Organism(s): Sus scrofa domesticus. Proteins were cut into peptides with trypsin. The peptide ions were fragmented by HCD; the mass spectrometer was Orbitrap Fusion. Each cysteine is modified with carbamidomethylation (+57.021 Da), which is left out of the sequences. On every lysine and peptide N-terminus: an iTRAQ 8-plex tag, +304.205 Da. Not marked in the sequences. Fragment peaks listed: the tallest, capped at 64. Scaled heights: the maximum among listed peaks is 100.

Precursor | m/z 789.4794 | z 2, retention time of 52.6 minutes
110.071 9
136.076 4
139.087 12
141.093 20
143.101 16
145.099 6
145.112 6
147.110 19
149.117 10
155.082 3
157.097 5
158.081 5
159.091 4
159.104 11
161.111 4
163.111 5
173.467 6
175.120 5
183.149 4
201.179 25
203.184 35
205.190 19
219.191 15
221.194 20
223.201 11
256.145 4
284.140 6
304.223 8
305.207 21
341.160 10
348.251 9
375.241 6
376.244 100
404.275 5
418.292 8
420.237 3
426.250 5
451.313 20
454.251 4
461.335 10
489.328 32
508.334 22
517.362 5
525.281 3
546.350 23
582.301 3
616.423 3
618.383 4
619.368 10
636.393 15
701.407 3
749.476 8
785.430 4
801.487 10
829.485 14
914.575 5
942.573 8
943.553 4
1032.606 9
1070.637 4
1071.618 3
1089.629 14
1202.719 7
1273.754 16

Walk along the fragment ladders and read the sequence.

The neutral mass of the precursor (m/z 789.4794, 2+) is 1576.944 Da.

y fragments, read from the C-terminus, starting with one water and one proton (19.018):
y1 451.313: +432.295 = K(+304.21)
y2 508.334: +57.021 = G
y3 636.393: +128.059 = Q
y4 749.476: +113.083 = L/I
y6 1032.606: +283.130 = a gap (could be P + W, in either order)
y7 1089.629: +57.023 = G
y8 1202.719: +113.090 = L/I
From the end of the y ladder to the whole peptide (MH+): 375.23 = A with the terminal +304.21

The b ladder begins at 1.007 (a proton) and is read from the N-terminus:
b1 376.244: +375.237 = A with the terminal +304.21
b2 489.328: +113.084 = L/I
b3 546.350: +57.022 = G
b5 829.485: +283.135 = a gap (could be P + W, in either order)
b6 942.573: +113.088 = L/I
b7 1070.637: +128.064 = Q
MH+ minus water minus the last b ion: 489.30 = a gap (could be G + K(+304.21), in either order)

The steps fix ALG{283.135}LQGK, where a mass stands for residues that they leave open. L stands for leucine or isoleucine, which have the same mass.

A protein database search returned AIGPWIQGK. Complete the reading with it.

283.135 = PW (calculated 283.132)
The peptide's calculated mass is 1576.955 Da.

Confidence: 99%
Peak identities: 451.313 = y1 +K | 508.334 = y2 +G | 636.393 = y3 +Q | 749.476 = y4 +I | 375.241 = y4^2+ | 1032.606 = y6 +PW | 1089.629 = y7 +G | 1202.719 = y8 +I | 376.244 = b1 +A | 489.328 = b2 +I | 546.350 = b3 +G | 829.485 = b5 +PW | 942.573 = b6 +I | 1070.637 = b7 +Q | 618.383 = y3-H2O | 619.368 = y3-NH3 | 348.251 = a1 | 461.335 = a2 | 801.487 = a5 | 914.575 = a6 | 155.082 = GP internal | 341.160 = GPW internal | 525.281 = PWIQ internal | 582.301 = PWIQG internal | 159.091 = W immonium